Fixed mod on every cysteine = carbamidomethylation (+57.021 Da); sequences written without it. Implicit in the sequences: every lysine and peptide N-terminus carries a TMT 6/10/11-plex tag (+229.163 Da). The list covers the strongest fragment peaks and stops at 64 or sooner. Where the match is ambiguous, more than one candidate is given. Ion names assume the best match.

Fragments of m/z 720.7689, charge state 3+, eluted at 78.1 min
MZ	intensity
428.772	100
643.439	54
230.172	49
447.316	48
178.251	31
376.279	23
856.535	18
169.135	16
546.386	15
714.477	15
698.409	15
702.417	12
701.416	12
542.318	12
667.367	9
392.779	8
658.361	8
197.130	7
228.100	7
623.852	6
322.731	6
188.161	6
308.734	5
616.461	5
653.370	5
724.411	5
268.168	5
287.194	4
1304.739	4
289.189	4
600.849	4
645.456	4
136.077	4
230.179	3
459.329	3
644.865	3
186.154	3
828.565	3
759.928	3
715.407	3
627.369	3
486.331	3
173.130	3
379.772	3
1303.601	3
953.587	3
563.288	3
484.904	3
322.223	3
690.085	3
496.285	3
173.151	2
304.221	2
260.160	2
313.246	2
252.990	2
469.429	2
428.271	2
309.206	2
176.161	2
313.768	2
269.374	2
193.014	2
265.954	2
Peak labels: 136.077 = Y immonium, 169.135 = internal PV-CO, 197.130 = internal PV, 228.100 = internal P(ox)N, 230.172 = cleaved tag, 268.168 = internal APV, 287.194 = b1+, 322.223 = y4++, 322.731 = b2++, 376.279 = y1+, 428.772 = b4++, 447.316 = y2+, 542.318 = b6++, 546.386 = y3+, 616.461 = a2+, 623.852 = b7++, 643.439 = y4+, 658.361 = b8-H2O++, 667.367 = b8++, 714.477 = y5+, 856.535 = b4+
Rank 1: GKPDP(ox)NYSLAPVAK (medium)
Neutral mass: 2159.285 Da

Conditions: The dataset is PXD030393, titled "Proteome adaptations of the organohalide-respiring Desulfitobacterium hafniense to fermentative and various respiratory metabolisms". Taxon: Desulfitobacterium hafniense DCB-2. The sample: strain: DCB-2; material: cells; extract: OFF-Gel peptide fraction; fraction: 11. The protease here was trypsin. Which instrument and fragmentation? Orbitrap Fusion Lumos and HCD.